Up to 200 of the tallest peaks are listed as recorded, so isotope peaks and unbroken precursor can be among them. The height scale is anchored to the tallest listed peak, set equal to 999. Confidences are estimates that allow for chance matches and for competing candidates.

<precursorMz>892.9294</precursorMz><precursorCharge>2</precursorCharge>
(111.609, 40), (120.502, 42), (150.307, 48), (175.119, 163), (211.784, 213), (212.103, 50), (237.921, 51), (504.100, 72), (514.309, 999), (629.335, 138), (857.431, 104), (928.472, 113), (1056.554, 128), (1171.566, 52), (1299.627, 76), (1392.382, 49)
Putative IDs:
#1 ATGAGQQDQAEVDPNKR (0.99)
Mods: none; Mass error: -0.4 ppm; Bond coverage: 7 of 16; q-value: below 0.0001; Precursor neutral mass: 1783.844 Da
Interpreted peaks:
514.309  y4
175.119  y1
629.335  y5
1056.554  y9
928.472  y8
1299.627  y11
1171.566  y10
212.103  b3-H2O

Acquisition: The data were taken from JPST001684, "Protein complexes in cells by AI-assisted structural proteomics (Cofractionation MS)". This one is from Bacillus subtilis subsp. subtilis str. 168. Sample conditions: strain: 168. Cleaved with trypsin. The spectra were recorded on Q Exactive.